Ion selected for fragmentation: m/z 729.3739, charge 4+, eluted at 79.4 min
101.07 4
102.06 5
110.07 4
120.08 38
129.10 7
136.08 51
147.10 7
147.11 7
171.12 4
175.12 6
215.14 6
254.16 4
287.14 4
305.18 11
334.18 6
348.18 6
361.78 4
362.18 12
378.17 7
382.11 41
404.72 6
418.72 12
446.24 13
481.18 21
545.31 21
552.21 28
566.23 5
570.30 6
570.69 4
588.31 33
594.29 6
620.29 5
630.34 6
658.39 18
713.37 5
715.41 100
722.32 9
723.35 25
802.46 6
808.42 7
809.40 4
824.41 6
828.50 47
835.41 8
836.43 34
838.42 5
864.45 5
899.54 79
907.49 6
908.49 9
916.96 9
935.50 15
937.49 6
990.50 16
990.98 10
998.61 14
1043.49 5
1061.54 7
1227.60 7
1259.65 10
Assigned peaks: 147.11 (y1), 305.18 (y3), 588.31 (y5), 802.46 (y7), 824.41 (y14++), 916.96 (y16++), 990.50 (y17++), 254.16 (b2), 594.29 (b5), 723.35 (b6), 362.18 (b6++), 836.43 (b7), 418.72 (b7++), 935.50 (b8), 570.30 (b10++), 129.10 (y1-H2O), 287.14 (int GQT), 101.07 (Imm-Q), 102.06 (Imm-E), 110.07 (Imm-H), 120.08 (Imm-F)
Match: PRPNEELVFGQTFTDHMLTIPWSAK
Chance of being right: 0.99
PTMs: none; Bonds covered: 12 of 24; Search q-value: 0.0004; Source protein: Branched-chain-amino-acid aminotransferase, mitochondrial (BAT1, P38891); Precursor neutral mass: 2913.466 Da; Order not fixed by the main ion series: P1-R2, P3-E5, T12-L18, T19-I20, P21-W22, S23-A24

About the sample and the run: Taxon: Saccharomyces cerevisiae. Digestion enzyme: trypsin. For these spectra the fragmentation method was HCD.